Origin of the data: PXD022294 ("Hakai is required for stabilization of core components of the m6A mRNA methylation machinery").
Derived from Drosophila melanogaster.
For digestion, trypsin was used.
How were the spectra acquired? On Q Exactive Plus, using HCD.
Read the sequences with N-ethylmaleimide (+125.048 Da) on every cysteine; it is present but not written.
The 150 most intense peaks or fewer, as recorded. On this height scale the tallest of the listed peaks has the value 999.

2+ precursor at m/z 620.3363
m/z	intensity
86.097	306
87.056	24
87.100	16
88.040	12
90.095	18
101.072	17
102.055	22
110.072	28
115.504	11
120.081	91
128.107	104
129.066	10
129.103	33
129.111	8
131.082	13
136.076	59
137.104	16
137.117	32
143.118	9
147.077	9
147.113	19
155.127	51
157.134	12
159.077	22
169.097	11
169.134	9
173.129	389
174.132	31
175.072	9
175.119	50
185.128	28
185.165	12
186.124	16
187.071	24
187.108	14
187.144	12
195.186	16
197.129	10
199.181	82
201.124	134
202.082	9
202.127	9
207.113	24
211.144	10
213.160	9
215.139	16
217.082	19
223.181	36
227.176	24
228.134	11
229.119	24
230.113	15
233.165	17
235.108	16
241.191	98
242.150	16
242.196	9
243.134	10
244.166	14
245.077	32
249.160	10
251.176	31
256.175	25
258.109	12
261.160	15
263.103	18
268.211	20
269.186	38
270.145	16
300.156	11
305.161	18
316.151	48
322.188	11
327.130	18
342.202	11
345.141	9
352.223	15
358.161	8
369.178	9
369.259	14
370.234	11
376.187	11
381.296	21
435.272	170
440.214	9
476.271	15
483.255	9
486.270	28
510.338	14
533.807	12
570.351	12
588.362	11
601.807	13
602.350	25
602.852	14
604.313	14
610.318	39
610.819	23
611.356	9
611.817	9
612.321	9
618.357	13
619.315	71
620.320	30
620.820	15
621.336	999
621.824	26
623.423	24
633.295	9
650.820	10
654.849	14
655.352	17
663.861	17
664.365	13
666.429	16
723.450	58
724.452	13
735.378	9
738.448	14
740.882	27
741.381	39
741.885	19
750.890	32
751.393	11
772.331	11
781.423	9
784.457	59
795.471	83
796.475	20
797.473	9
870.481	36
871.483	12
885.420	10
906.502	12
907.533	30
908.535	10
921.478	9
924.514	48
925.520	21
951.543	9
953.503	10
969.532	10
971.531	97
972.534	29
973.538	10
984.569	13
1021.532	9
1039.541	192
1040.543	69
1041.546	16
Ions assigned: [(86.10, "Imm-L/I"), (87.10, "Imm-L/I+i"), (88.04, "Imm-D"), (102.06, "Imm-E"), (137.12, "y1-H2O"), (155.13, "y1"), (173.13, "a2"), (174.13, "a2+i"), (201.12, "b2"), (202.13, "b2+i"), (268.21, "y2"), (316.15, "b3"), (358.16, "internal-LDE"), (381.30, "y3"), (510.34, "y4"), (623.42, "y5"), (738.45, "y6"), (795.47, "y7"), (796.48, "y7+i"), (797.47, "y7+2i"), (906.50, "y8-H2O"), (924.51, "y8"), (925.52, "y8+i"), (1021.53, "y9-H2O"), (1039.54, "y9"), (1040.54, "y9+i"), (1041.55, "y9+2i")]
Peptide candidates: {"SLDEGDIELLK[Label:13C(6)15N(2)]": "99%"}
Mods: a heavy SILAC label on K11; Elemental formula: C47[13C]6H90N10[15N]2O21; Calculated monoisotopic mass: 1238.6485 Da; Precursor mass error: +7.7 ppm; Explained intensity: 30%; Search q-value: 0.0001; Protein match: 26S proteasome regulatory subunit 7 (Rpt1, Q7KMQ0); Species: Drosophila melanogaster